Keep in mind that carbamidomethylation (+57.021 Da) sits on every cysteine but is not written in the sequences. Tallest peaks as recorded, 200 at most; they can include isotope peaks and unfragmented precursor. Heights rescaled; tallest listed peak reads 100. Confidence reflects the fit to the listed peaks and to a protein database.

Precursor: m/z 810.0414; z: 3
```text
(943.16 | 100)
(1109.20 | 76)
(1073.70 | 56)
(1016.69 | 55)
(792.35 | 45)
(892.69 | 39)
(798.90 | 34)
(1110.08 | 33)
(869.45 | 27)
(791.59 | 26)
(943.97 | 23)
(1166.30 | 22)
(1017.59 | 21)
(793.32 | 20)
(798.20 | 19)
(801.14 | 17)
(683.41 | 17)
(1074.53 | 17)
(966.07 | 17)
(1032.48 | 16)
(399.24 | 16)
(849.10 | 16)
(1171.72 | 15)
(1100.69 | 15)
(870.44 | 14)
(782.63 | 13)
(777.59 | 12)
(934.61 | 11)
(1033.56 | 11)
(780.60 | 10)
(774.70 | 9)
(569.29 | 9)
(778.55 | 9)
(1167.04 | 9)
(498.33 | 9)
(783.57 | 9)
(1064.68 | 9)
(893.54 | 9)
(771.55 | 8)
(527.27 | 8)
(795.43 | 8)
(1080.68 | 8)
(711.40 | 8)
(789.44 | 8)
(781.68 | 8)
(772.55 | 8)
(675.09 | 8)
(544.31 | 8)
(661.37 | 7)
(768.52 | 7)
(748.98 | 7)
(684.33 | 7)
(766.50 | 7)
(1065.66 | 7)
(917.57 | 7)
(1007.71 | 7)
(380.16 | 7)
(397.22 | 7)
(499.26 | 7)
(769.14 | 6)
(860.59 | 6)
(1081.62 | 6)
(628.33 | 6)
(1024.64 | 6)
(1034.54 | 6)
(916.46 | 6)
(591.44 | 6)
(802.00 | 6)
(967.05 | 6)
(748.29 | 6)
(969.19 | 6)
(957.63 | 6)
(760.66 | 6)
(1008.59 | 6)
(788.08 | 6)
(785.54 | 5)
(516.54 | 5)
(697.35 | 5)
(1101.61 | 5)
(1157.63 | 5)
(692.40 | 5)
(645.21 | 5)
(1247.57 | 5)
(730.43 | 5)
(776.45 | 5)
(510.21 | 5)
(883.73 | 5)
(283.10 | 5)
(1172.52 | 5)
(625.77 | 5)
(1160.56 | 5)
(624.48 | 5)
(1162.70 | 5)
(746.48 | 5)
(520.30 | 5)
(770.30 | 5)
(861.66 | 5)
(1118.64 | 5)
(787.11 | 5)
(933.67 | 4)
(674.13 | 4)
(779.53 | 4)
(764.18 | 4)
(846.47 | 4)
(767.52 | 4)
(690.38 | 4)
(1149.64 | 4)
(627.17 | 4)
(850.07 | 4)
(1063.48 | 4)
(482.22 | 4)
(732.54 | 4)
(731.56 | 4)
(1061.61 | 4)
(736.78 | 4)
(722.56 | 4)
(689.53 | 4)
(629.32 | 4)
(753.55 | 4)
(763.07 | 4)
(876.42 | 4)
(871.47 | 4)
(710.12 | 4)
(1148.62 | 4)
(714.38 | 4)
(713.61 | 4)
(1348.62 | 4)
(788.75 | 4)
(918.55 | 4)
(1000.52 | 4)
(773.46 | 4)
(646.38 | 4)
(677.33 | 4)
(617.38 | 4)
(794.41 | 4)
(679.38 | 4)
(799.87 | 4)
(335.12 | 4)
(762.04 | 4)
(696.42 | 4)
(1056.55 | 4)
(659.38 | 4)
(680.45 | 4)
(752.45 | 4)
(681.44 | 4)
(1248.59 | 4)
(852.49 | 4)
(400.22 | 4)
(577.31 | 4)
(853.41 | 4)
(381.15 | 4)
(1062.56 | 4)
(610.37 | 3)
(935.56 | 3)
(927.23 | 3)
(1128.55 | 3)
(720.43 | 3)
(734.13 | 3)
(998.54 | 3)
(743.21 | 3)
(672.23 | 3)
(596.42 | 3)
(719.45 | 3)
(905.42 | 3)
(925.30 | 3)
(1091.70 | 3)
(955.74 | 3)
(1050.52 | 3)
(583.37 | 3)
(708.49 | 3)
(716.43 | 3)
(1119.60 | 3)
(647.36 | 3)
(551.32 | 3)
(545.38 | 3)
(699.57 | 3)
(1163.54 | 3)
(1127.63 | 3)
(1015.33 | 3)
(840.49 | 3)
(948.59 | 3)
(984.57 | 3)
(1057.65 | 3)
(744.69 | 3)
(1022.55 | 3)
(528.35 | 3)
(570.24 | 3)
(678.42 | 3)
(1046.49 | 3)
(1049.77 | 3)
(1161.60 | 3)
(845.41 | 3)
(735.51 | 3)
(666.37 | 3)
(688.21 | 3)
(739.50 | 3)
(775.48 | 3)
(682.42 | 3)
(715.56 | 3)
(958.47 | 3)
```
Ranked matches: {"PNANFTSNSFTSQYWNAVSHR": "very high, 99%"}
Modifications: none
Chemical formula: C107H150N32O34
Bond coverage: 17 of 20
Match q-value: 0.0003
Observed mass: 2427.102 Da
Order not fixed by the main ion series: S9-F10, S19-R21
Ion assignments: 397.22 b4+ | 399.24 y3+ | 400.22 y3+ isotope | 498.33 y4+ | 527.27 b5-NH3+ | 528.35 b5-NH3+ isotope | 544.31 b5+ | 545.38 b5+ isotope | 569.29 y5+ | 570.24 y5+ isotope | 683.41 y6+ | 684.33 y6+ isotope | 771.55 b14-H2O++ | 780.60 b14++ | 792.35 y13++ | 846.47 b8+ | 849.10 y14++ | 869.45 y7+ | 870.44 y7+ isotope | 892.69 y15++ | 943.16 y16++ | 966.07 b17++ | 1016.69 y17++ | 1032.48 y8+ | 1033.56 y8+ isotope | 1064.68 y18-H2O++ | 1073.70 y18++ | 1109.20 y19++ | 1160.56 y9+ | 1161.60 y9+ isotope | 1166.30 y20++ | 1247.57 y10+ | 1248.59 y10+ isotope | 1348.62 y11+

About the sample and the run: Sample details: run type: standard; material: synthetic tryptic peptide pool. Which instrument and fragmentation? Orbitrap Fusion ETD and CID. Fragment masses are of low resolution, good to about 0.5 m/z. The sample consists of synthetic peptides.